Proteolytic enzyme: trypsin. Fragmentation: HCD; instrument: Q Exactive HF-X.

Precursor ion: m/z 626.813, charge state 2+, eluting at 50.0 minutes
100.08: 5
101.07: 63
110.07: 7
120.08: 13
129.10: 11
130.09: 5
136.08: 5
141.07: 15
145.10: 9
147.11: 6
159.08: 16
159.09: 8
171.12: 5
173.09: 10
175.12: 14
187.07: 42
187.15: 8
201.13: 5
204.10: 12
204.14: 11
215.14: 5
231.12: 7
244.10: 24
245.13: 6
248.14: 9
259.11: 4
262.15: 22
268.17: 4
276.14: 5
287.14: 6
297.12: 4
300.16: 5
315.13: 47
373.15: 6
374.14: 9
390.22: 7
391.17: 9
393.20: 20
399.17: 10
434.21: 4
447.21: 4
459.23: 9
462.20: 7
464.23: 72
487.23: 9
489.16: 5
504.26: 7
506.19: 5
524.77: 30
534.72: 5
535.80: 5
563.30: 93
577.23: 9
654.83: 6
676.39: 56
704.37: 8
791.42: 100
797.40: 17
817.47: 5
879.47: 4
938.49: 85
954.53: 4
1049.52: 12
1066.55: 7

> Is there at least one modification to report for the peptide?
No, nothing to report.

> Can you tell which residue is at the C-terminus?
It is arginine (R).

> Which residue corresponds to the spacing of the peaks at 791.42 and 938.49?
A difference of 147.07 is observed; it matches phenylalanine (F), residue mass 147.07.

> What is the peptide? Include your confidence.
ADQFDIVAMSR
Assignment confidence: 0.99

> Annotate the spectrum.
{"101.07": "Q immonium", "120.08": "F immonium", "159.08": "a2", "171.12": "VA internal", "175.12": "y1", "187.07": "b2", "244.10": "DQ internal", "245.13": "y2-NH3", "248.14": "QF-CO internal", "262.15": "y2", "276.14": "QF internal", "287.14": "a3", "297.12": "b3-H2O", "315.13": "b3", "391.17": "DQF internal", "393.20": "y3", "434.21": "a4", "447.21": "y4-NH3", "462.20": "b4", "464.23": "y4", "506.19": "DQFD internal", "524.77": "y9-H2O++", "563.30": "y5", "577.23": "b5", "676.39": "y6", "791.42": "y7", "938.49": "y8", "1049.52": "y9-NH3", "1066.55": "y9"}